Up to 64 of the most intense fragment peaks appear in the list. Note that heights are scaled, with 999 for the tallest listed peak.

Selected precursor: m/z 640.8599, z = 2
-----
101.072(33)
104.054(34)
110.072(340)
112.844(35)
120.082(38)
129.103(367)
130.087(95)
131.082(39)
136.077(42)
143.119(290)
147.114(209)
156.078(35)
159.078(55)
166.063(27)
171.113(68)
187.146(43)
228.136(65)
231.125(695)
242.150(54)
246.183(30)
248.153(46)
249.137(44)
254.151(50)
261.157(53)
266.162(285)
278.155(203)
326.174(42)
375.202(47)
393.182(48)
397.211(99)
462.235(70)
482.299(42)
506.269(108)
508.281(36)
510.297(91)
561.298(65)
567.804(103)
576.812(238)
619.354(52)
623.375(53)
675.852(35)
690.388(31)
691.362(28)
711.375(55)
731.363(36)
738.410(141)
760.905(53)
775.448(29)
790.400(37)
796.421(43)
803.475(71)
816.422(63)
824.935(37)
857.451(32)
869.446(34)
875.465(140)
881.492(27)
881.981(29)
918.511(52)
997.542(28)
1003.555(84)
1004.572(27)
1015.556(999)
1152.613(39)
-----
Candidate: KHPDLAILDMK
Probability: 0.99
Modifications: none; Explained intensity: 59%; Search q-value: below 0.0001; Source protein: Response regulator (C3Y92_03295, A0A4P6HYB8); Residues: 44-54; Measured neutral mass: 1279.705 Da; Residues whose order the peaks leave open: none
Peak assignments: {"104.054": "imm. M", "110.072": "imm. H", "129.103": "y1-H2O+", "130.087": "y1-NH3+", "147.114": "y1+", "248.153": "b2-H2O+", "249.137": "b2-NH3+", "266.162": "b2+", "278.155": "y2+", "326.174": "internal PDL", "393.182": "y3+", "397.211": "internal PDLA", "506.269": "y4+", "508.281": "y9++", "510.297": "internal PDLAI", "567.804": "b10++", "576.812": "y10++", "619.354": "y5+", "623.375": "internal PDLAIL", "690.388": "y6+", "775.448": "b7+", "803.475": "y7+", "918.511": "y8+", "997.542": "y9-H2O+", "1003.555": "b9+", "1015.556": "y9+", "1152.613": "y10+"}

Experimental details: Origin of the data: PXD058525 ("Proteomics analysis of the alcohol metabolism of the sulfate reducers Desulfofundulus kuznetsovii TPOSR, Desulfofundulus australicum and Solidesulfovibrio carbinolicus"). Sample conditions: material: cells; genotype: wild type; treatment: electron donor: methanol; dose: 20 mM; medium: sulfate basal medium with cobalt and vitamin B12; time: mid-exponential phase. Digestion was done with trypsin. Mass spectrometer Orbitrap Exploris 480, fragmentation HCD.